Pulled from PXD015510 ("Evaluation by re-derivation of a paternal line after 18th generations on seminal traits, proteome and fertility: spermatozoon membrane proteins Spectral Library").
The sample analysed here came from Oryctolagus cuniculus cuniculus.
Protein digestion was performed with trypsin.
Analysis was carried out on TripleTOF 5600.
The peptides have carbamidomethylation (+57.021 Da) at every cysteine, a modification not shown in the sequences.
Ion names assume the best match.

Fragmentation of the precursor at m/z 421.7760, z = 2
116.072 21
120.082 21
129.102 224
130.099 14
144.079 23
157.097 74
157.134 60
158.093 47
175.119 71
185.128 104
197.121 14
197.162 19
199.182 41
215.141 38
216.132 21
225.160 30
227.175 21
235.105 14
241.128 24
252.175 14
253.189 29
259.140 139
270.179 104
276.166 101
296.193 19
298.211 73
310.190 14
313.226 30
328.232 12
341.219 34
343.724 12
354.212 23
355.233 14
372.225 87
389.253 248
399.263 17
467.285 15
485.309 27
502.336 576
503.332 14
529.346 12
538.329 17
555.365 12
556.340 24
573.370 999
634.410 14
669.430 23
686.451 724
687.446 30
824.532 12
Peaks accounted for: 175.119 y1 +R, 276.166 y2 +T, 389.253 y3 +L, 502.336 y4 +L, 573.370 y5 +A, 686.451 y6 +L, 157.097 b2 +GV, 270.179 b3 +L, 341.219 b4 +A, 158.093 y1-NH3, 259.140 y2-NH3, 372.225 y3-NH3, 485.309 y4-NH3, 555.365 y5-H2O, 556.340 y5-NH3, 669.430 y6-NH3, 252.175 b3-H2O, 129.102 a2, 157.134 int LA-CO, 185.128 int LA, 199.182 int LL-CO, 227.175 int LL, 298.211 int LAL
Peptide: GVLALLTR (prob. 0.99)
Calculated monoisotopic mass: 841.5385 Da; Precursor error: -1.3 ppm; Intensity explained: 88%; Source protein: Tektin (TEKT1, G1U264); Species: Oryctolagus cuniculus; Neutral mass: 841.537 Da; Order taken from the database: G1-V2